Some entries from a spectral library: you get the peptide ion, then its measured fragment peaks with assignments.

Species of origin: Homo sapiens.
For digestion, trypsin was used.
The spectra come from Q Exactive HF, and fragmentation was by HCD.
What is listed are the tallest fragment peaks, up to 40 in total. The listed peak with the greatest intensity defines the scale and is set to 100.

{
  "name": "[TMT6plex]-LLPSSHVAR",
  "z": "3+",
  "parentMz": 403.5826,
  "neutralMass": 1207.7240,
  "m_z": [110.072, 114.067, 116.071, 120.081, 157.097, 158.093, 171.113, 175.119, 179.093, 207.088, 208.592, 209.140, 225.098, 229.130, 230.170, 230.177, 237.135, 241.645, 246.156, 260.058, 312.130, 315.259, 324.167, 328.198, 342.270, 343.254, 345.225, 357.967, 428.344, 456.338, 482.283, 569.316, 612.428, 622.413, 640.424, 656.347, 699.460, 709.445, 727.455, 753.401],
  "abundance": [94.2, 4.4, 5.8, 5.2, 4.6, 12.7, 4.6, 47.3, 5.1, 5.1, 5.7, 14.4, 12.7, 11.7, 50.0, 5.5, 12.5, 14.5, 21.0, 6.9, 8.1, 32.1, 7.0, 4.9, 4.5, 100.0, 45.6, 6.2, 14.1, 99.3, 19.3, 15.6, 5.1, 7.3, 11.4, 16.6, 7.1, 6.0, 6.4, 10.4],
  "annotation": ["immonium H", "", "", "", "", "y1-NH3", "internal VA", "y1", "", "internal SH-H2O", "", "internal HV-CO", "internal SH", "y2-NH3", "intact tag", "", "internal HV", "y4^2+", "y2", "", "internal SSH", "a1", "internal SHV", "y3-NH3", "", "b1", "y3", "", "a2", "b2", "y4", "y5", "a4", "b4-H2O", "b4", "y6", "a5", "b5-H2O", "b5", "y7"]
}
Reliability: firm, 99%

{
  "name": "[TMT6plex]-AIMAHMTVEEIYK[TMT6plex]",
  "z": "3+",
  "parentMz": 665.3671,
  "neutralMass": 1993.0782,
  "m_z": [110.072, 120.081, 136.076, 173.129, 176.166, 188.166, 208.296, 230.170, 230.177, 259.092, 301.206, 363.220, 376.276, 377.218, 384.297, 400.283, 414.291, 442.738, 471.249, 471.319, 484.256, 493.262, 519.793, 533.795, 539.339, 545.332, 588.375, 602.326, 615.366, 616.369, 618.387, 652.423, 705.418, 725.432, 753.428, 781.465, 783.420, 910.508, 918.078, 1110.624],
  "abundance": [100.0, 6.7, 6.2, 4.6, 4.6, 3.8, 4.7, 43.1, 26.1, 3.6, 10.6, 13.5, 32.6, 38.6, 5.4, 4.0, 16.9, 5.3, 3.6, 6.0, 24.4, 6.3, 5.0, 4.6, 30.4, 38.5, 8.3, 4.0, 4.1, 88.3, 4.0, 11.7, 5.7, 4.6, 9.7, 8.5, 5.6, 8.5, 3.9, 3.7],
  "annotation": ["immonium H", "", "immonium Y", "", "", "", "", "intact tag", "", "internal EE", "b1", "", "y1", "b5^2+", "", "", "b2", "b6^2+", "", "", "b7-H2O^2+", "b7^2+", "", "b8-H2O^2+", "y2", "b3", "a4", "", "", "b4", "", "y3", "", "a5", "b5", "y4", "", "y5", "", "y7"]
}
Reliability: firm, 99%

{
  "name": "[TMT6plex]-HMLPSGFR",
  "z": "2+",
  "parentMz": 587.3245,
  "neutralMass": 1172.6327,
  "m_z": [110.072, 115.087, 116.071, 120.081, 155.126, 158.093, 173.150, 175.119, 177.102, 186.153, 188.160, 208.228, 213.110, 224.103, 230.170, 230.177, 242.114, 269.107, 305.161, 339.234, 344.151, 361.187, 362.182, 364.180, 367.229, 389.182, 470.275, 498.270, 503.261, 546.267, 563.294, 611.354, 676.377, 807.418, 944.477, 1001.501, 1015.514, 1016.515, 1018.524, 1019.522],
  "abundance": [26.5, 9.8, 7.5, 30.1, 9.6, 18.6, 16.9, 35.7, 8.4, 14.2, 7.8, 8.6, 11.6, 8.6, 100.0, 13.5, 11.4, 8.0, 7.9, 18.9, 12.7, 19.0, 8.1, 9.5, 52.1, 10.4, 10.2, 60.4, 10.1, 28.5, 31.0, 36.9, 16.9, 33.0, 16.1, 7.3, 19.5, 19.7, 11.3, 48.5],
  "annotation": ["immonium H", "", "", "immonium F", "", "y1-NH3", "", "y1", "", "", "", "", "", "internal PSG-H2O", "intact tag", "", "internal PSG", "", "y2-NH3", "a1", "", "", "y3-NH3", "", "b1", "internal PSGF", "a2", "b2", "", "y5-NH3", "y5", "b3", "y6", "y7", "", "", "", "", "", ""]
}
Reliability: firm, 99%

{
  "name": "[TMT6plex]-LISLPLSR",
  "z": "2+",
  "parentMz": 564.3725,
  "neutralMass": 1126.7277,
  "m_z": [110.072, 112.087, 116.071, 120.081, 158.093, 173.150, 175.119, 183.149, 186.153, 188.160, 201.123, 202.119, 211.144, 230.170, 230.177, 245.125, 248.181, 262.151, 298.176, 315.259, 343.254, 376.276, 412.255, 455.261, 456.339, 472.288, 489.270, 525.360, 543.371, 555.367, 628.460, 638.444, 656.455, 672.404, 785.488, 898.572, 955.602, 969.610, 972.619, 973.617],
  "abundance": [21.3, 8.0, 11.0, 15.2, 16.6, 7.2, 52.5, 27.8, 12.0, 6.0, 6.4, 9.5, 17.2, 100.0, 14.5, 19.5, 8.8, 8.8, 13.3, 26.0, 43.8, 10.3, 8.6, 34.8, 24.8, 24.1, 6.5, 22.2, 64.1, 6.2, 14.4, 21.8, 58.5, 17.3, 26.0, 12.9, 8.3, 22.5, 11.7, 72.7],
  "annotation": ["", "immonium R-NH3", "", "", "y1-NH3", "", "y1", "internal LP-CO", "", "", "internal IS", "", "internal LP", "intact tag", "", "y2-NH3", "", "y2", "internal SLP", "a1", "b1", "", "", "y4-NH3", "b2", "y4", "", "b3-H2O", "b3", "parent-H2O^2+", "a4", "b4-H2O", "b4", "y6", "y7", "", "", "", "", ""]
}
Reliability: firm, 99%